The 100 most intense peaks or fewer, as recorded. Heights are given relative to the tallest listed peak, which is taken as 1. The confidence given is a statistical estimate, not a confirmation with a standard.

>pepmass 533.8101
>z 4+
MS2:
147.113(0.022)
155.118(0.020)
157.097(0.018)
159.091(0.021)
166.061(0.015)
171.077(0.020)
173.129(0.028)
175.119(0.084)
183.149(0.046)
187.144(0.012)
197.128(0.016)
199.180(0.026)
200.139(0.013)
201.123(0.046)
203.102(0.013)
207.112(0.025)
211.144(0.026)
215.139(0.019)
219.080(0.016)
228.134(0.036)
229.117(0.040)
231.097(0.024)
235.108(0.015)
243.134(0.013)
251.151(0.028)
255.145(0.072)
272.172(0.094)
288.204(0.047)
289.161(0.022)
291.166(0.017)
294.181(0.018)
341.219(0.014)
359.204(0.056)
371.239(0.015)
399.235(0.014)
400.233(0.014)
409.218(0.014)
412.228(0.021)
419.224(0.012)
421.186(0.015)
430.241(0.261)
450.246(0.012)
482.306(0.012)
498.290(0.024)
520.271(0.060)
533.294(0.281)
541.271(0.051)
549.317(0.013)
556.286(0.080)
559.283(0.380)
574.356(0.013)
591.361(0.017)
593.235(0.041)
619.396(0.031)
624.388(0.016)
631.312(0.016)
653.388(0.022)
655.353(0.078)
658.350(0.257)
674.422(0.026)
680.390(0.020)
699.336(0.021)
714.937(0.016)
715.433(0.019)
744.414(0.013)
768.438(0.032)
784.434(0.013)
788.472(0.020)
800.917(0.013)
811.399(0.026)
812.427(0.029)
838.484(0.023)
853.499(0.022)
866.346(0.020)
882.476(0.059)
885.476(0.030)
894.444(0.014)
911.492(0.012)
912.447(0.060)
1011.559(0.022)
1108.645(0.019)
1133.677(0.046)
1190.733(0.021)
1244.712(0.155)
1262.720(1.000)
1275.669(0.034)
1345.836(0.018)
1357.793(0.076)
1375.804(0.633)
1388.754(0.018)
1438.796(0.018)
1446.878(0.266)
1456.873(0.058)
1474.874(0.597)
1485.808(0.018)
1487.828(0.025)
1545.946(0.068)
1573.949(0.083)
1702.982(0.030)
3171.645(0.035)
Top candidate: ELRVPVLRPSDLVVEASPR [0.99]
Modified residues: none | Molecular formula: C94H162N28O28 | Explained intensity: 69% | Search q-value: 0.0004 | Source protein: Serine/threonine-protein phosphatase 2A 55 kDa regulatory subunit B (NEMVEDRAFT_v1g192352, A7SQ97) | Taxon: Nematostella vectensis | Observed mass: 2131.211 Da
Ions assigned: 175.119 -> y1+; 272.172 -> y2+; 359.204 -> y3+; 430.241 -> y4+; 559.283 -> y5+; 658.350 -> y6+; 1438.796 -> y13+; 243.134 -> b2+; 399.235 -> b3+; 482.306 -> b8++; 574.356 -> b10++; 1262.720 -> b11+; 1375.804 -> b12+; 1474.874 -> b13+; 1573.949 -> b14+; 1702.982 -> b15+; 255.145 -> y2-NH3+; 412.228 -> y4-H2O+; 207.112 -> y4-NH3++; 541.271 -> y5-H2O+; 1244.712 -> b11-H2O+; 1357.793 -> b12-H2O+; 1456.873 -> b13-H2O+; 215.139 -> a2+; 371.239 -> a3+; 1446.878 -> a13+; 1545.946 -> a14+; 197.128 -> int. VP; 201.123 -> int. DL-CO; 229.117 -> int. DL

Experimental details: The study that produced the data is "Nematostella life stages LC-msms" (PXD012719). Origin (species): Nematostella vectensis. Digestion enzyme: trypsin. The instrument used was Q Exactive. Fragment peaks have been charge-reduced to 1+ wherever their charge could be determined.